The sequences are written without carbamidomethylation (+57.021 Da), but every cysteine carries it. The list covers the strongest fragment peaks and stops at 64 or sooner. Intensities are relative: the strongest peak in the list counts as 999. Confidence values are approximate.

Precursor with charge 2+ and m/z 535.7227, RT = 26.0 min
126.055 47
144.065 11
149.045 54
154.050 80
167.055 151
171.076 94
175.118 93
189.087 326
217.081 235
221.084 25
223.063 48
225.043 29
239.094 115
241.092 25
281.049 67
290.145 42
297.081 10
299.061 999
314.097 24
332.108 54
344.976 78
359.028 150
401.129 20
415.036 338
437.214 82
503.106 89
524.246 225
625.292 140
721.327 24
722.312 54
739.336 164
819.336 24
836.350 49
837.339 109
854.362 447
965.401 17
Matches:
- SEDNTSFDR | 0.99
Modifications: none
Formula: C42H63N13O20
Bonds covered: 7 of 8
From protein: Src-like-adapter (SLA, Q13239)
Organism: Homo sapiens
Neutral mass: 1069.431 Da
Residues the ladder does not order: S1-E2
Annotation: 175.118 y1, 189.087 a2, 217.081 b2, 290.145 y2, 314.097 b3-H2O, 332.108 b3, 437.214 y3, 524.246 y4, 625.292 y5, 721.327 y6-H2O, 722.312 y6-NH3, 739.336 y6, 836.350 y7-H2O, 837.339 y7-NH3, 854.362 y7, 965.401 y8-H2O

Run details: Organism of origin: Homo sapiens. Fragmentation was done with HCD.